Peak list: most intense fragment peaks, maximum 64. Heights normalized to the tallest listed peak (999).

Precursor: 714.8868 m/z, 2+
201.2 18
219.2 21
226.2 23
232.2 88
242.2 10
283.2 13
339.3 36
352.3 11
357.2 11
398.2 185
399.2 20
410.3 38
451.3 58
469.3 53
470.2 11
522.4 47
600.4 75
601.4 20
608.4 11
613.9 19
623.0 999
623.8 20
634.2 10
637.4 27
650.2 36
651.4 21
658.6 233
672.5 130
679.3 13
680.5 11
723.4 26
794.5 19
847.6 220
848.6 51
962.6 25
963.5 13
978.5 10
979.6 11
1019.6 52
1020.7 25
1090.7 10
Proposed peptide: [+42.0106]-AAPGAGDPLDAK[+304.2054] (prob. 99%)
Modifications: acetylation on the N-terminus and an iTRAQ 8-plex tag on K12; Theoretical neutral mass: 1427.7563 Da; Precursor error: +1.9 ppm; Cleavages seen: 9 of 11
Ions assigned:
201.2 18 ?
219.2 21 ?
226.2 23 ?
232.2 88 ?
242.2 10 ?
283.2 13 ?
339.3 36 b4
352.3 11 ?
357.2 11 ?
398.2 185 ?
399.2 20 ?
410.3 38 b5
451.3 58 y1
469.3 53 ?
470.2 11 ?
522.4 47 y2
600.4 75 ?
601.4 20 ?
608.4 11 ?
613.9 19 ?
623.0 999 y10 2+
623.8 20 ?
634.2 10 ?
637.4 27 y3
650.2 36 ?
651.4 21 ?
658.6 233 y11 2+
672.5 130 ?
679.3 13 ?
680.5 11 ?
723.4 26 ?
794.5 19 ?
847.6 220 y5
848.6 51 y5 isotope
962.6 25 y6
963.5 13 y6 isotope
978.5 10 b11
979.6 11 ?
1019.6 52 y7
1020.7 25 y7 isotope
1090.7 10 ?

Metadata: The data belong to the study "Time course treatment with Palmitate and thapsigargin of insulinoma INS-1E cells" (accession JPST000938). The sample was sourced from Rattus rattus. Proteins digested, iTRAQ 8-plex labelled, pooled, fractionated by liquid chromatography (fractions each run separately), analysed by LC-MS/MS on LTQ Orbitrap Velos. Sample details: material: INS-1E insulinoma cells; strain: INS-1E. For digestion, trypsin was used. Spectra were acquired by CID fragmentation; the instrument was LTQ Orbitrap Velos. Fragment m/z values are accurate only to about 0.5.